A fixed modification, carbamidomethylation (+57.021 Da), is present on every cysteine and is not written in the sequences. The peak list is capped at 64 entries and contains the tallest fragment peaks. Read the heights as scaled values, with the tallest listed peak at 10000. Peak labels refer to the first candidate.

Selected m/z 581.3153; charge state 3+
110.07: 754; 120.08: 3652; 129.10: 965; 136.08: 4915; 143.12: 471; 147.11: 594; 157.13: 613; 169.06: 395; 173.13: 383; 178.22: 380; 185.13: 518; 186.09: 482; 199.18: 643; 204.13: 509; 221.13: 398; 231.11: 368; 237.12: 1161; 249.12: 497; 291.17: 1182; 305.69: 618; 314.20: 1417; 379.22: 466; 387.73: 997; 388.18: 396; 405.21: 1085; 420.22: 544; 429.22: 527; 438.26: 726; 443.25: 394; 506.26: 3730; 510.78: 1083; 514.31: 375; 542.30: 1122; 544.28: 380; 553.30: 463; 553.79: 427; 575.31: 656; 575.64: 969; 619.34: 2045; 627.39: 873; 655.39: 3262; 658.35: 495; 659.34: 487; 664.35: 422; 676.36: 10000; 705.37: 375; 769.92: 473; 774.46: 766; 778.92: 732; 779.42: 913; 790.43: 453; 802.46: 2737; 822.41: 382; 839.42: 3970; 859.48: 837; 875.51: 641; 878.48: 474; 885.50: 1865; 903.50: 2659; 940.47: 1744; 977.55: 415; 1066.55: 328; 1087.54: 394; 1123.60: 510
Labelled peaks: [(676.36, "y7"), (136.08, "immonium Y"), (839.42, "y8"), (506.26, "y5"), (120.08, "immonium F"), (655.39, "b6"), (802.46, "b7"), (903.50, "b8"), (619.34, "y6"), (885.50, "b8-18"), (940.47, "y9"), (291.17, "y3"), (542.30, "b5"), (405.21, "y4"), (575.64, "prec-17^3"), (129.10, "y1-18"), (779.42, "y14^2 13C"), (627.39, "a6"), (774.46, "a7"), (778.92, "y14^2"), (575.31, "prec-18^3"), (875.51, "a8"), (147.11, "y1"), (420.22, "y8^2"), (429.22, "b4"), (1123.60, "b10"), (204.13, "y2"), (249.12, "internal FT"), (658.35, "y7-18"), (659.34, "y7-17"), (186.09, "b2"), (553.30, "b10-18^2"), (553.79, "b10-17^2"), (221.13, "internal FT-28"), (388.18, "y4-17"), (169.06, "b2-17"), (443.25, "b8-18^2"), (1087.54, "y10"), (544.28, "y10^2"), (514.31, "a5"), (231.11, "internal FT-18")]
Best candidate: GQSRLIFTYGLTNSGK - secure
Calculated monoisotopic mass: 1740.9159 Da | Share of listed intensity explained: 80% | Bonds covered: 13 of 15 | Observed mass: 1740.924 Da

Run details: Experimental condition: run type: standard; material: synthetic tryptic peptide pool. The mass spectrometer used was Orbitrap Fusion ETD, with HCD as the fragmentation method. Sample: chemically synthesised peptides.